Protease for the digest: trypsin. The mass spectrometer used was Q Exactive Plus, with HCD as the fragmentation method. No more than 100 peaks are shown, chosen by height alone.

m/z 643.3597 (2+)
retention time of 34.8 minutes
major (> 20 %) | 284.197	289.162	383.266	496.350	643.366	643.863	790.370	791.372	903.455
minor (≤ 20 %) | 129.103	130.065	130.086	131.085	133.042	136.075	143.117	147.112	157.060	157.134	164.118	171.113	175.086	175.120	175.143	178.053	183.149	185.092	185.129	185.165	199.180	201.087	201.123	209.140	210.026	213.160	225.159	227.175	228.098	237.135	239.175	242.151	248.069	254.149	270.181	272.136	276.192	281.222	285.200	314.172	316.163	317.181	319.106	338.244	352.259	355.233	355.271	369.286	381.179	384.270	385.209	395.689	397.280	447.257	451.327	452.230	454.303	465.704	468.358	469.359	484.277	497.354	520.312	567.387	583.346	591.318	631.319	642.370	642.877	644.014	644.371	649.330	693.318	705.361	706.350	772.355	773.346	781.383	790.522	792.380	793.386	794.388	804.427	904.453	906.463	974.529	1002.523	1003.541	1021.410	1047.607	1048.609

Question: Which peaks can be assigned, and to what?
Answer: y1 = 175.120, y2 = 289.162, y6 = 693.318, y7 = 790.370, y7^2 = 395.689, y8 = 903.455, y8^2 = 452.230, y9 = 1002.523, b2 = 171.113, b3 = 284.197, b4 = 383.266, b5 = 496.350, y2-NH3 = 272.136, y7-H2O = 772.355, y7-NH3 = 773.346, a2 = 143.117, a4 = 355.271, a5 = 468.358, PS internal = 185.092, IV-CO internal = 185.165, IV internal = 213.160, GIV internal = 270.181, b3 iso1 = 285.200, b4 iso1 = 384.270, a5 iso1 = 469.359, b5 iso1 = 497.354, y7 iso1 = 791.372, y7 iso2 = 792.380, y8 iso1 = 904.453

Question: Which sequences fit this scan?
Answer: LGIVLPSTTDNR, probability 99%
Probable co-eluting peptide: ALEAVVNPIM[+15.9949]SK, 2+, precursor 644.35. Ions: y1 = 147.112, b2 = 185.129, b3 = 314.172, y3 = 381.179, b4 = 385.209, b5 = 484.277, b6 = 583.346, y5 = 591.318, y6 = 705.361, y7 = 804.427, y9 = 974.529